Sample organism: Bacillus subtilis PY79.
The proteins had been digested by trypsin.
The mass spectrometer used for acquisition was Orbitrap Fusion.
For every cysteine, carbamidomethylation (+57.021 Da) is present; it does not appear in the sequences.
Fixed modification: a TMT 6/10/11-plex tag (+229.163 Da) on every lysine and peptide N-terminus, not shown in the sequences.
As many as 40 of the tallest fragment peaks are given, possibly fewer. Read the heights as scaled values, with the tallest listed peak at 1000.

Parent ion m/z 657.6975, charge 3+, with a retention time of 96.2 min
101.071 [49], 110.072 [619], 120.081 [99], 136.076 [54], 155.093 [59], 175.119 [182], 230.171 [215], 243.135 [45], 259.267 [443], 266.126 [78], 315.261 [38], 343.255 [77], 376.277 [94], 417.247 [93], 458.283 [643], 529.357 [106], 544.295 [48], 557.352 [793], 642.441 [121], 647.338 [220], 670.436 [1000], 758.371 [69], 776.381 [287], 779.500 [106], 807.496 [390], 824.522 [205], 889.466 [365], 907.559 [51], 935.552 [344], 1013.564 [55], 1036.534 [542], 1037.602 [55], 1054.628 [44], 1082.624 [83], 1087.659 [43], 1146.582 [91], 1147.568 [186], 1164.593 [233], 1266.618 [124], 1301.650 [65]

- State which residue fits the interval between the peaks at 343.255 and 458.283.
  Subtraction gives 115.028, which matches the residue mass of aspartate (D) (115.027).

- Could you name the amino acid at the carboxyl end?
  Arginine, written R.

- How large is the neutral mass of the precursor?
  Multiplying (m/z − 1.00728) by 3 gives a neutral mass of 1970.071 Da.

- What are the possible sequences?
  IDVIHQFIETEIER
Chance of being right: 0.99

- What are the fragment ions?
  {"imm(Q)": 101.071, "imm(H)": 110.072, "imm(F)": 120.081, "y1+": 175.119, "intact tag": 230.171, "int(IE)": 243.135, "int(HQ)": 266.126, "a1+": 315.261, "b1+": 343.255, "y3+": 417.247, "b2+": 458.283, "a3+": 529.357, "b3+": 557.352, "a4+": 642.441, "y5+": 647.338, "b4+": 670.436, "y6-H2O+": 758.371, "y6+": 776.381, "a5+": 779.500, "b5+": 807.496, "y7+": 889.466, "a6+": 907.559, "b6+": 935.552, "y8+": 1036.534, "a7+": 1054.628, "b7+": 1082.624, "y9-H2O+": 1146.582, "y9-NH3+": 1147.568, "y9+": 1164.593, "y10+": 1301.650}